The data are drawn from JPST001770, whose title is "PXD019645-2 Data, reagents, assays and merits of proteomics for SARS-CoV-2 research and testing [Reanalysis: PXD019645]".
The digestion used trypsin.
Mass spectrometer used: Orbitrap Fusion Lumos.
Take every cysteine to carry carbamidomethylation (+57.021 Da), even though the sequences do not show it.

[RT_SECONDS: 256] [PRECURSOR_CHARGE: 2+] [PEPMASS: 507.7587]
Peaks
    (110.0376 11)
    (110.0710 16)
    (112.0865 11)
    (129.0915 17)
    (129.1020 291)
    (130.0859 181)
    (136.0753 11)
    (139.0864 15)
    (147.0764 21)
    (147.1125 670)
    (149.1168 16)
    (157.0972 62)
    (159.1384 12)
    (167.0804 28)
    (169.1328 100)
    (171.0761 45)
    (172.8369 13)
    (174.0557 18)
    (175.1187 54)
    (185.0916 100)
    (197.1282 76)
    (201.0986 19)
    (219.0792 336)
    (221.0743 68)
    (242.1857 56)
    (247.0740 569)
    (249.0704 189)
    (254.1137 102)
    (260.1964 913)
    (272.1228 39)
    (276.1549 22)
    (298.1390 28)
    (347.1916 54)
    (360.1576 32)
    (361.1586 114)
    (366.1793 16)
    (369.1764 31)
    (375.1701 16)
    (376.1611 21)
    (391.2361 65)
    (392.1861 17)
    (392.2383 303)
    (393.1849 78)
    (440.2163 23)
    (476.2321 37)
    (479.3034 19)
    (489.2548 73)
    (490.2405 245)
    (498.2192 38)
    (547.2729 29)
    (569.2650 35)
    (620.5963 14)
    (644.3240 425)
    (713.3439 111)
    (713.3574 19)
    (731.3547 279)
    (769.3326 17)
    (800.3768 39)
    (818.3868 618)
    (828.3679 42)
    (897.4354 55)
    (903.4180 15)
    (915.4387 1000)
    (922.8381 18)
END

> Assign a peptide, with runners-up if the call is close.
1. VPSSPAEAEK | 99%

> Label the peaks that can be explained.
| m/z | ion |
|---|---|
| 915.44 | y9 |
| 147.11 | y1 |
| 818.39 | y8 |
| 644.32 | y6 |
| 129.10 | y1-H2O |
| 731.35 | y7 |
| 130.09 | y1-NH3 |
| 713.34 | y7-H2O |
| 254.11 | int PSS-H2O |
| 169.13 | a2 |
| 185.09 | int PS |
| 197.13 | b2 |
| 157.10 | int PS-CO |
| 897.44 | y9-H2O |
| 347.19 | y3 |
| 272.12 | int PSS |
| 800.38 | y8-H2O |
| 498.22 | int PAEAE |
| 476.23 | y4 |
| 369.18 | int PSSP |
| 547.27 | y5 |
| 167.08 | int PS-H2O |
| 298.14 | int PAE |
| 440.22 | int PSSPA |
| 276.15 | y2 |
| 366.18 | y7++ |

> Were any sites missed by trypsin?
Missed cleavages: none.

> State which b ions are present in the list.
b2.